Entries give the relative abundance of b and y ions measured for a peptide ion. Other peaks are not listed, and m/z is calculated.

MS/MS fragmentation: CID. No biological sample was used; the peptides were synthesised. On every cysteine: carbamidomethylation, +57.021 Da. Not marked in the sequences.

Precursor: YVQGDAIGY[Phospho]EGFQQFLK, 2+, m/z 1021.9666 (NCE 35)
391.198 (0.03) b3; 407.265 (0.03) y3; 535.324 (0.04) y4;
563.246 (0.06) b5; 620.276 (0.01) y9 2+; 634.283 (0.06) b6;
663.382 (0.06) y5; 705.329 (0.01) y11 2+; 740.847 (0.01) y12 2+;
747.367 (0.15) b7; 798.361 (0.02) y13 2+; 804.389 (0.04) b8;
810.451 (0.06) y6; 826.871 (0.02) y14 2+; 867.472 (0.20) y7;
890.901 (0.18) y15 2+; 940.435 (0.03) y16 2+; 996.515 (0.25) y8;
1047.418 (0.07) b9; 1176.461 (0.10) b10; 1233.482 (0.02) b11;
1239.545 (0.14) y9; 1296.566 (1.00) y10; 1380.551 (0.06) b12;
1409.650 (0.24) y11; 1480.687 (0.12) y12; 1508.609 (0.05) b13;
1595.714 (0.05) y13; 1636.668 (0.03) b14; 1652.736 (0.11) y14;
1783.736 (0.03) b15; 1896.820 (0.03) b16

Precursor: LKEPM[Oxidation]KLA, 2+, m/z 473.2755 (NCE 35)
203.139 (0.06) y2; 242.186 (0.29) b2; 331.234 (0.04) y3;
352.686 (0.16) y6 2+; 371.229 (0.32) b3; 372.210 (0.19) b6 2+;
416.733 (0.21) y7 2+; 428.752 (1.00) b7 2+; 575.322 (0.43) y5;
615.317 (0.07) b5; 704.365 (0.35) y6; 743.412 (0.12) b6;
832.460 (0.01) y7; 856.496 (0.02) b7

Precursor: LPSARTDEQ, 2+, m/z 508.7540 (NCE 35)
211.144 (0.08) b2; 276.119 (0.03) y2; 298.176 (0.02) b3;
369.213 (0.03) b4; 371.198 (0.04) b7 2+; 391.146 (0.02) y3;
403.686 (0.05) y7 2+; 452.212 (1.00) y8 2+; 492.194 (0.23) y4;
525.314 (0.05) b5; 626.362 (0.03) b6; 648.295 (0.03) y5;
719.332 (0.03) y6; 741.389 (0.11) b7; 806.364 (0.24) y7;
870.432 (0.15) b8; 903.417 (0.05) y8

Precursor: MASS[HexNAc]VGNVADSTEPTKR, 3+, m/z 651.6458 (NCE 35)
637.820 (0.03) y12 2+; 731.405 (0.01) y6; 875.926 (1.00) y15 2+

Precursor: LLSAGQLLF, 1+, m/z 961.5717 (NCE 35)
385.245 (0.01) b4; 520.313 (0.02) y4; 570.325 (0.28) b6;
577.334 (0.02) y5; 648.372 (0.31) y6; 683.409 (0.54) b7;
735.404 (0.20) y7; 796.493 (1.00) b8

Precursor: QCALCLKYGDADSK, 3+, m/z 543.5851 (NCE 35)
234.145 (0.32) y2; 289.096 (0.03) b2; 296.632 (0.01) y6 2+;
378.164 (0.10) y7 2+; 420.209 (0.11) y4; 442.211 (0.17) y8 2+;
473.218 (0.04) b4; 498.753 (0.29) y9 2+; 519.249 (0.02) b8 2+;
535.236 (0.11) y5; 578.769 (1.00) y10 2+; 592.257 (0.12) y6;
605.273 (0.06) b10 2+; 635.311 (0.45) y11 2+; 670.829 (0.63) y12 2+;
698.305 (0.34) b12 2+; 741.821 (0.02) b13 2+; 746.332 (0.02) b6;
750.845 (0.03) y13 2+; 755.321 (0.20) y7

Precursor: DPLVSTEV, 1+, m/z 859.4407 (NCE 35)
326.171 (0.12) b3; 425.239 (0.25) b4; 435.209 (0.02) y4;
512.271 (0.11) b5; 534.277 (0.05) y5; 613.319 (0.08) b6;
647.361 (0.03) y6; 742.362 (1.00) b7; 744.414 (0.03) y7

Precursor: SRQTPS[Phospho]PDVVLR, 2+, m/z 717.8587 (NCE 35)
244.140 (0.16) b2; 288.203 (0.08) y2; 369.153 (0.05) b6 2+;
372.199 (0.08) b3; 387.271 (0.24) y3; 417.679 (0.02) b7 2+;
433.213 (0.04) y7 2+; 473.247 (0.72) b4; 475.192 (0.03) b8 2+;
481.739 (0.03) y8 2+; 486.340 (0.65) y4; 524.727 (0.03) b9 2+;
532.263 (0.10) y9 2+; 570.299 (0.47) b5; 574.261 (0.05) b10 2+;
596.292 (0.06) y10 2+; 601.367 (0.14) y5; 630.803 (0.13) b11 2+;
674.343 (0.35) y11 2+; 698.420 (1.00) y6; 737.298 (0.06) b6;
834.351 (0.02) b7; 865.418 (0.20) y7; 949.378 (0.25) b8;
962.471 (0.53) y8; 1048.446 (0.16) b9; 1063.518 (0.03) y9;
1147.514 (0.05) b10; 1191.577 (0.02) y10; 1260.598 (0.10) b11